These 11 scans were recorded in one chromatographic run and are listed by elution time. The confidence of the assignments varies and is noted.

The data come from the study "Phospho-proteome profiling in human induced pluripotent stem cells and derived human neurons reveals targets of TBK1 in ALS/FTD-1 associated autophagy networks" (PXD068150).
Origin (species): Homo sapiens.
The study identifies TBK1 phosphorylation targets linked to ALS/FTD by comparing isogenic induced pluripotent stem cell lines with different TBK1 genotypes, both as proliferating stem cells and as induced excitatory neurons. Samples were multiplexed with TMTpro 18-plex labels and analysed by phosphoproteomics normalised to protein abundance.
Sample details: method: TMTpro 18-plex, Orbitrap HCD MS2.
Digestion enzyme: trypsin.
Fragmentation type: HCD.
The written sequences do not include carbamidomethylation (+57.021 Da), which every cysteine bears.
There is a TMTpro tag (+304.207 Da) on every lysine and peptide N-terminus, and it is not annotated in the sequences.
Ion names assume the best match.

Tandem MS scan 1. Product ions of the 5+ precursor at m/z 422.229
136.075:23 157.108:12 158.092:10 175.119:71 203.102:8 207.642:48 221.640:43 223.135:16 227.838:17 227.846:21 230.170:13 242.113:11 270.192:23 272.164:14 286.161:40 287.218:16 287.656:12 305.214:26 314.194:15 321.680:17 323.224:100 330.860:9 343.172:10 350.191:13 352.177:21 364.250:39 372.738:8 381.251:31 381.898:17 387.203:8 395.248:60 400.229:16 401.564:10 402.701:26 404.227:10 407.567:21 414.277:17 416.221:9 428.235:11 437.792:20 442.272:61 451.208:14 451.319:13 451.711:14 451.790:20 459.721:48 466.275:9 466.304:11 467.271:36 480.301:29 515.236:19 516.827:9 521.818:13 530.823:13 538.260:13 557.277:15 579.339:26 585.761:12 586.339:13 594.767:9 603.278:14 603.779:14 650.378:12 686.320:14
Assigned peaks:
| m/z | ion |
|---|---|
| 175.119 | y1 |
| 223.135 | y3^2+ |
| 287.656 | y4^2+ |
| 352.177 | y5^2+ |
| 402.701 | y6^2+ |
| 459.721 | y7^2+ |
| 603.278 | y10^2+ |
| 395.248 | b4^2+ |
| 451.790 | b5^2+ |
| 480.301 | b6^2+ |
| 530.823 | b7^2+ |
| 157.108 | y1-H2O |
| 158.092 | y1-NH3 |
| 314.194 | y2-NH3 |
| 428.235 | y3-NH3 |
| 557.277 | y4-NH3 |
| 686.320 | y5-NH3 |
| 343.172 | y5-H2O^2+ |
| 451.208 | y7-NH3^2+ |
| 515.236 | y8-H2O^2+ |
| 594.767 | y10-NH3^2+ |
| 521.818 | b7-H2O^2+ |
| 586.339 | b8-H2O^2+ |
| 305.214 | intact tag |
| 451.711 | y7-NH3^2+ isotope |
| 603.779 | y10^2+ isotope |
First choice: RLQSIGTENTEENRR
P(correct): 99%
Close rivals: none close

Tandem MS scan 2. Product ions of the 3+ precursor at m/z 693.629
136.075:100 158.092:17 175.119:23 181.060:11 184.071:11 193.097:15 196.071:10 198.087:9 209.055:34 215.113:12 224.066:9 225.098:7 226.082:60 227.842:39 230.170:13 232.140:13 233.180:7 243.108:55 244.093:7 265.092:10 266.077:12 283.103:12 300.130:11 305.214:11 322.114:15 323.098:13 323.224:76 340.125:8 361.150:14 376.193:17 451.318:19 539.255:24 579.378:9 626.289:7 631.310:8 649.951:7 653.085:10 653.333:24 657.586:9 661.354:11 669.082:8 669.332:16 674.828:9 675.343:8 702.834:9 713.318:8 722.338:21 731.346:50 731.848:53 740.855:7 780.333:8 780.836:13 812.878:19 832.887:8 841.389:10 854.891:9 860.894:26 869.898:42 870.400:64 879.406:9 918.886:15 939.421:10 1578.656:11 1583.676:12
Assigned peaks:
| m/z | ion |
|---|---|
| 175.119 | y1 |
| 232.140 | y2 |
| 376.193 | y4 |
| 539.255 | y5 |
| 626.289 | y6 |
| 713.318 | y7 |
| 661.354 | b4 |
| 158.092 | y1-NH3 |
| 215.113 | y2-NH3 |
| 136.075 | imm(Y) |
| 305.214 | intact tag |
First choice: NQGGY[Phospho]GGSSSSSSYGSGR
P(correct): 50%
Close rivals: NQGGYGGSSSS[Phospho]SSYGSGR 15%; NQGGYGGSSS[Phospho]SSSYGSGR 10%; NQGGYGGSS[Phospho]SSSSYGSGR 5%
The peaks do not settle the modification site.

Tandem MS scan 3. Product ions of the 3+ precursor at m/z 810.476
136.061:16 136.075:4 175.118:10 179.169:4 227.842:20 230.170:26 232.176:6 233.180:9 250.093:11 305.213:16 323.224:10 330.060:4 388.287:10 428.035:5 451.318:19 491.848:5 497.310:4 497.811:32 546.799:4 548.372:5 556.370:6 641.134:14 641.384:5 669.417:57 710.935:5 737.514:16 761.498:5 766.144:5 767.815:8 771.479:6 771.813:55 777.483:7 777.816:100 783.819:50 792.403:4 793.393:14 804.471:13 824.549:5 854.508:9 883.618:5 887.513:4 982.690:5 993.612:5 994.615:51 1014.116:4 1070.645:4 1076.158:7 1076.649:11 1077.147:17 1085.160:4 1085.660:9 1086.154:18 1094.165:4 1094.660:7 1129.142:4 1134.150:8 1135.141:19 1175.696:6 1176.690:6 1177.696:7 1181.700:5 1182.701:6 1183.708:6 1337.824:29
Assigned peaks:
| m/z | ion |
|---|---|
| 451.318 | y1 |
| 883.618 | y2 |
| 982.690 | y3 |
| 491.848 | y3^2+ |
| 556.370 | y4^2+ |
| 1337.824 | y6 |
| 669.417 | y6^2+ |
| 737.514 | b1 |
| 824.549 | b2 |
| 546.799 | b4^2+ |
| 710.935 | y7-H3PO4^2+ |
| 994.615 | b4-H3PO4 |
| 497.811 | b4-H3PO4^2+ |
| 777.816 | parent-H3PO4^3+ |
| 804.471 | parent-H2O^3+ |
| 887.513 | int PEEVK |
| 305.213 | intact tag |
First choice: KSST[Phospho]PEEVKK
P(correct): 98%
Close rivals: none close

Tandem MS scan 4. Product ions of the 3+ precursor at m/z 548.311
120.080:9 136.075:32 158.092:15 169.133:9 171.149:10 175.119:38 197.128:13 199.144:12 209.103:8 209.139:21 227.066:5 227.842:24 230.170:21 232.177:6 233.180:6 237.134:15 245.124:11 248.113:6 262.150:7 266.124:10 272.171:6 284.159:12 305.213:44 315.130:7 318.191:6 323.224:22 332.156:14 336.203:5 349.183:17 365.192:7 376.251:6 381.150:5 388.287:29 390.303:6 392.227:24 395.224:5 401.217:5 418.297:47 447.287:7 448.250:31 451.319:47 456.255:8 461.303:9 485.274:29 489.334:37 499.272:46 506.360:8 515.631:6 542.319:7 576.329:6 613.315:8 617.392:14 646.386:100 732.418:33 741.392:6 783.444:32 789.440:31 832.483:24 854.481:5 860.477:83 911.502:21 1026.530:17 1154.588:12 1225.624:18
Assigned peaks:
| m/z | ion |
|---|---|
| 175.119 | y1 |
| 262.150 | y2 |
| 349.183 | y3 |
| 448.250 | y4 |
| 646.386 | y6 |
| 783.444 | y7 |
| 392.227 | y7^2+ |
| 854.481 | y8 |
| 911.502 | y9 |
| 456.255 | y9^2+ |
| 1026.530 | y10 |
| 1154.588 | y11 |
| 1225.624 | y12 |
| 613.315 | y12^2+ |
| 418.297 | b1 |
| 489.334 | b2 |
| 617.392 | b3 |
| 732.418 | b4 |
| 789.440 | b5 |
| 860.477 | b6 |
| 499.272 | b7^2+ |
| 158.092 | y1-NH3 |
| 245.124 | y2-NH3 |
| 332.156 | y3-NH3 |
| 390.303 | a1 |
| 832.483 | a6 |
| 171.149 | int VV-CO |
| 199.144 | int VV |
| 209.103 | int AH |
| 209.139 | int HV-CO |
| 237.134 | int HV |
| 266.124 | int GAH |
| 315.130 | int AQD |
| 336.203 | int HVV |
| 365.192 | int GAHV |
| 381.150 | int DGAH |
| 305.213 | intact tag |
First choice: LAQDGAHVVVSSR
P(correct): 99%
Close rivals: none close

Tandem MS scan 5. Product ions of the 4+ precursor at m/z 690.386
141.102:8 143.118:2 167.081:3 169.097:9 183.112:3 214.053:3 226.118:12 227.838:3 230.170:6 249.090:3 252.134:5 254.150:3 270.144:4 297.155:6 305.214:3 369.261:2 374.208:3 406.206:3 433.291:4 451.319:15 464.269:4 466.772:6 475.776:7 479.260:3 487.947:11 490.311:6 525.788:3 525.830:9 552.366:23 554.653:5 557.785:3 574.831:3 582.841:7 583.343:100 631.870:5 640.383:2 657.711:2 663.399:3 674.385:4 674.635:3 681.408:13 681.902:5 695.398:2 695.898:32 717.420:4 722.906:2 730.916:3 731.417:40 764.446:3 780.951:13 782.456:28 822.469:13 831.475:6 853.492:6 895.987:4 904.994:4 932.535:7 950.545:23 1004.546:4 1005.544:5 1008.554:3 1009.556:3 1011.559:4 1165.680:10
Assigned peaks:
| m/z | ion |
|---|---|
| 451.319 | y1 |
| 552.366 | y2 |
| 681.408 | y3 |
| 782.456 | y4 |
| 853.492 | y5 |
| 950.545 | y6 |
| 475.776 | y6^2+ |
| 369.261 | b1^2+ |
| 433.291 | b2^2+ |
| 490.311 | b3^2+ |
| 525.830 | b4^2+ |
| 1165.680 | b5 |
| 583.343 | b5^2+ |
| 631.870 | b6^2+ |
| 695.898 | b7^2+ |
| 731.417 | b8^2+ |
| 780.951 | b9^2+ |
| 831.475 | b10^2+ |
| 904.994 | b11^2+ |
| 663.399 | y3-H2O |
| 764.446 | y4-H2O |
| 932.535 | y6-H2O |
| 466.772 | y6-H2O^2+ |
| 574.831 | b5-NH3^2+ |
| 722.906 | b8-NH3^2+ |
| 822.469 | b10-H2O^2+ |
| 895.987 | b11-H2O^2+ |
| 674.385 | parent-CH4SO^4+ |
| 141.102 | int PA-CO |
| 169.097 | int PA |
| 226.118 | int PQ |
| 249.090 | int TM[Oxidation] |
| 252.134 | int PAT-H2O |
| 270.144 | int PAT |
| 297.155 | int PQA |
| 305.214 | intact tag |
| 674.635 | parent-CH4SO^4+ isotope |
First choice: KQNADPQAVTM[Oxidation]PATETK
P(correct): 99%
Close rivals: none close

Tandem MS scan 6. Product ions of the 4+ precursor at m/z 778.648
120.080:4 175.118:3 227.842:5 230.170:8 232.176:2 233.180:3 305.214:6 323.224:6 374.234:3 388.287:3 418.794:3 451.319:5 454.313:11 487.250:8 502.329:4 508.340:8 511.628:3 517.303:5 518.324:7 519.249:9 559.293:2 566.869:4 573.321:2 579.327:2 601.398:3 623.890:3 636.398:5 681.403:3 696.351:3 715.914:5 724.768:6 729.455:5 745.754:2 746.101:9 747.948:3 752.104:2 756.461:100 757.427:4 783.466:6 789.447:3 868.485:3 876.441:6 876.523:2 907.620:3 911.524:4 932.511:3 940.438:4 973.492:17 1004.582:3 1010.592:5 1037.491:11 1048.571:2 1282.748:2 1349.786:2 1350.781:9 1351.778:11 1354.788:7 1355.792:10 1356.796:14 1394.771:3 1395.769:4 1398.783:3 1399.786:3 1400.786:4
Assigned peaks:
| m/z | ion |
|---|---|
| 175.118 | y1 |
| 559.293 | y4 |
| 696.351 | y5 |
| 940.438 | y7 |
| 1037.491 | y8 |
| 519.249 | y8^2+ |
| 418.794 | b2^2+ |
| 907.620 | b3 |
| 454.313 | b3^2+ |
| 566.869 | b5^2+ |
| 623.890 | b6^2+ |
| 681.403 | b7^2+ |
| 876.441 | y7-CH4SO |
| 973.492 | y8-CH4SO |
| 487.250 | y8-CH4SO^2+ |
| 715.914 | b8-H3PO4^2+ |
| 789.447 | b9-H3PO4^2+ |
| 868.485 | b11-H3PO4^2+ |
| 932.511 | b12-H3PO4^2+ |
| 120.080 | imm(F) |
| 305.214 | intact tag |
First choice: KVAPQNDS[Phospho]FGTQLPPM[Oxidation]HQQQR
P(correct): 98%
Close rivals: none close

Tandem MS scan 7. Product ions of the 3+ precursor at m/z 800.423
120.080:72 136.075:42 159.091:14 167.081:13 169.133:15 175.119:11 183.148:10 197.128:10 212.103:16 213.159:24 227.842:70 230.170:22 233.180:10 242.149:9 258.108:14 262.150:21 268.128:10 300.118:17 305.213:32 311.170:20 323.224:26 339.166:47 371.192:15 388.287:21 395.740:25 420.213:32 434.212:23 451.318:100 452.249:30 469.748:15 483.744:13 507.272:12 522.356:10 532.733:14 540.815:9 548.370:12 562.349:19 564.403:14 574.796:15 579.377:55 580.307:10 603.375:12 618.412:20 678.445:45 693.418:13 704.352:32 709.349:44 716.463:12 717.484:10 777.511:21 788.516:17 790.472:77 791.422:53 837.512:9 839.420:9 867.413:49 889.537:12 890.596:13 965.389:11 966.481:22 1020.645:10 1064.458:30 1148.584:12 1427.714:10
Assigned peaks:
| m/z | ion |
|---|---|
| 451.318 | y1 |
| 579.377 | y2 |
| 693.418 | y3 |
| 790.472 | y4 |
| 395.740 | y4^2+ |
| 889.537 | y5 |
| 507.272 | b2 |
| 965.389 | b5 |
| 1064.458 | b6 |
| 562.349 | y2-NH3 |
| 704.352 | b4-H3PO4 |
| 867.413 | b5-H3PO4 |
| 966.481 | b6-H3PO4 |
| 311.170 | int VPN |
| 120.080 | imm(F) |
| 136.075 | imm(Y) |
| 305.213 | intact tag |
First choice: SDQS[Phospho]YVISFVVPNQK
P(correct): 99%
Close rivals: none close

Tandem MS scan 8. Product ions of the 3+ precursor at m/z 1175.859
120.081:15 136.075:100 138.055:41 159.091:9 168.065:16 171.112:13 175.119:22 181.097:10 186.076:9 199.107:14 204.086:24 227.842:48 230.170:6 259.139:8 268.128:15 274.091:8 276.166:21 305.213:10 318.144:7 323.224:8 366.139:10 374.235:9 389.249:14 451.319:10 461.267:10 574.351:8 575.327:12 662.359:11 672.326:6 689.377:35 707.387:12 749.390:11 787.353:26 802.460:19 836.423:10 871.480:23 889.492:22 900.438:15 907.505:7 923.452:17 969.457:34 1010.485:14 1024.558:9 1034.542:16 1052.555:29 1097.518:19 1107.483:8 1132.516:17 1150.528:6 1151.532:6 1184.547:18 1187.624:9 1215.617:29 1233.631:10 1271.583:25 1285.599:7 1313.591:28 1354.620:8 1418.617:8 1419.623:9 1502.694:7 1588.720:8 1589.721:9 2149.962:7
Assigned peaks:
| m/z | ion |
|---|---|
| 175.119 | y1 |
| 276.166 | y2 |
| 389.249 | y3 |
| 575.327 | y4 |
| 662.359 | y5 |
| 749.390 | y6 |
| 836.423 | y7 |
| 923.452 | y8 |
| 1010.485 | y9 |
| 1097.518 | y10 |
| 1184.547 | y11 |
| 1271.583 | y12 |
| 1418.617 | y13 |
| 672.326 | b3 |
| 787.353 | b4 |
| 900.438 | b5 |
| 1150.528 | b7 |
| 1313.591 | b8 |
| 259.139 | y2-NH3 |
| 1354.620 | y13-CH4SO |
| 1588.720 | y15-CH4SO |
| 461.267 | b2-H3PO4 |
| 574.351 | b3-H3PO4 |
| 689.377 | b4-H3PO4 |
| 802.460 | b5-H3PO4 |
| 889.492 | b6-H3PO4 |
| 969.457 | b6-H2O |
| 1052.555 | b7-H3PO4 |
| 1132.516 | b7-H2O |
| 1215.617 | b8-H3PO4 |
| 1285.599 | a8 |
| 171.112 | int PT-CO |
| 181.097 | int PT-H2O |
| 199.107 | int PT |
| 120.081 | imm(F) |
| 136.075 | imm(Y) |
| 159.091 | imm(W) |
| 305.213 | intact tag |
| 1151.532 | b7 isotope |
| 1419.623 | y13 isotope |
| 1589.721 | y15-CH4SO isotope |
First choice: S[Phospho]SLDLSYYPTSSSTSFM[Oxidation]SSSSSSSSWLTR
P(correct): 50%
Close rivals: SS[Phospho]LDLSYYPTSSSTSFM[Oxidation]SSSSSSSSWLTR 45%
The peaks do not settle the modification site.

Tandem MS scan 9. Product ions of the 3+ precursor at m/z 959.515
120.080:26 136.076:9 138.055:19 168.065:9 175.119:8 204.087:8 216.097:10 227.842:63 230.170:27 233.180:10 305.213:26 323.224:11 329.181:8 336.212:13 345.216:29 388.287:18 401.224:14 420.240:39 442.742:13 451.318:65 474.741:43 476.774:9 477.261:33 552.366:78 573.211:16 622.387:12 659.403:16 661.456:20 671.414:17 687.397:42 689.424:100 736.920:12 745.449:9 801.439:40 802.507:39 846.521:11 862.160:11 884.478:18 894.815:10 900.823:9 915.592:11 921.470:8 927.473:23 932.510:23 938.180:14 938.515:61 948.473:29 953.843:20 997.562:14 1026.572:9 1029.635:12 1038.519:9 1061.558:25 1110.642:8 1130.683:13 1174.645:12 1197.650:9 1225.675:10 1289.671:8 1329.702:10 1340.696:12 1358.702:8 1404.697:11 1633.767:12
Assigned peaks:
| m/z | ion |
|---|---|
| 451.318 | y1 |
| 552.366 | y2 |
| 689.424 | y3 |
| 345.216 | y3^2+ |
| 802.507 | y4 |
| 915.592 | y5 |
| 1029.635 | y6 |
| 1130.683 | y7 |
| 622.387 | y8^2+ |
| 736.920 | y11^2+ |
| 420.240 | b1 |
| 477.261 | b2 |
| 687.397 | b4 |
| 801.439 | b5 |
| 948.473 | b6 |
| 1061.558 | b7 |
| 1174.645 | b8 |
| 1289.671 | b9 |
| 1404.697 | b10 |
| 1633.767 | b13 |
| 671.414 | y3-H2O |
| 336.212 | y3-H2O^2+ |
| 884.478 | b6-CH4SO |
| 997.562 | b7-CH4SO |
| 1110.642 | b8-CH4SO |
| 1225.675 | b9-CH4SO |
| 1340.696 | b10-CH4SO |
| 659.403 | a4 |
| 938.180 | parent-CH4SO^3+ |
| 953.843 | parent-NH3^3+ |
| 216.097 | int TN |
| 329.181 | int LTN |
| 305.213 | intact tag |
First choice: DGPLNM[Oxidation]ILDDGGDLTNLIHTK
P(correct): 99%
Close rivals: none close

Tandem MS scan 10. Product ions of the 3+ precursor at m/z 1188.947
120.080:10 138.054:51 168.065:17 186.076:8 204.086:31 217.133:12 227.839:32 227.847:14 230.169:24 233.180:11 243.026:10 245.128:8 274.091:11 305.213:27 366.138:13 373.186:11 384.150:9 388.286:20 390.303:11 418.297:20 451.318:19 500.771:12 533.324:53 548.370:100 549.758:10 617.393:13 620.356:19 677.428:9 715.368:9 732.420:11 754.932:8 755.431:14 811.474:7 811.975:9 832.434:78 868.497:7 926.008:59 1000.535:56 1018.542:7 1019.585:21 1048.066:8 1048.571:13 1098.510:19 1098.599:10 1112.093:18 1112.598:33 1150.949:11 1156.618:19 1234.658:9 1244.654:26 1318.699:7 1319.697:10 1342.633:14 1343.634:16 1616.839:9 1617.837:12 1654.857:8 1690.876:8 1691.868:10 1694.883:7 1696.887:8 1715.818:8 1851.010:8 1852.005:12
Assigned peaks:
| m/z | ion |
|---|---|
| 451.318 | y1 |
| 548.370 | y2 |
| 715.368 | y3 |
| 1098.510 | y7 |
| 549.758 | y7^2+ |
| 1342.633 | y9 |
| 418.297 | b1 |
| 533.324 | b2 |
| 620.356 | b3 |
| 832.434 | b5 |
| 754.932 | b8^2+ |
| 811.474 | b9^2+ |
| 868.497 | b10^2+ |
| 1851.010 | b11 |
| 926.008 | b11^2+ |
| 1048.066 | b13^2+ |
| 1112.093 | b14^2+ |
| 617.393 | y3-H3PO4 |
| 732.420 | y4-H3PO4 |
| 1000.535 | y7-H3PO4 |
| 500.771 | y7-H3PO4^2+ |
| 1244.654 | y9-H3PO4 |
| 1616.839 | y12-H3PO4 |
| 390.303 | a1 |
| 217.133 | int PF-CO |
| 245.128 | int PF |
| 373.186 | int PFQ |
| 384.150 | int PGND |
| 677.428 | int PFK |
| 1019.585 | int PFKLND |
| 120.080 | imm(F) |
| 305.213 | intact tag |
| 755.431 | b8^2+ isotope |
| 811.975 | b9^2+ isotope |
| 1048.571 | b13^2+ isotope |
| 1112.598 | b14^2+ isotope |
| 1343.634 | y9 isotope |
| 1617.837 | y12-H3PO4 isotope |
| 1852.005 | b11 isotope |
First choice: LDSPDPFKLNDPFQPFPGNDS[Phospho]PK
P(correct): 99%
Close rivals: none close

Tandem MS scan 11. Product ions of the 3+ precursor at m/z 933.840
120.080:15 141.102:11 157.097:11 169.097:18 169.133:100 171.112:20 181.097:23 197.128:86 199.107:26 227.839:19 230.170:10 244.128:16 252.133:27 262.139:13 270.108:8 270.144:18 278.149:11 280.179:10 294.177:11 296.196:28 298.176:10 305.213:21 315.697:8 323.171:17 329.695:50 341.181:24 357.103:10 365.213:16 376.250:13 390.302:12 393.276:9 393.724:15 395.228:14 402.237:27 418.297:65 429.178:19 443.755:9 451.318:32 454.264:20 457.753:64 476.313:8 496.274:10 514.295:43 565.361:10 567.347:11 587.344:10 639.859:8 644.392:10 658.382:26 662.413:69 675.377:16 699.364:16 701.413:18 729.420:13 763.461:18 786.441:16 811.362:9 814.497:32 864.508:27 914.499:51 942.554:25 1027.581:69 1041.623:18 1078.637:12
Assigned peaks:
| m/z | ion |
|---|---|
| 451.318 | y1 |
| 565.361 | y2 |
| 662.413 | y3 |
| 763.461 | y4 |
| 864.508 | y5 |
| 1078.637 | y7 |
| 418.297 | b1 |
| 644.392 | b3 |
| 701.413 | b4 |
| 814.497 | b5 |
| 942.554 | b6 |
| 1041.623 | b7 |
| 390.302 | a1 |
| 305.213 | intact tag |
First choice: IPEGIQVDS[Phospho]DGLITITTPNK
P(correct): 98%
Close rivals: none close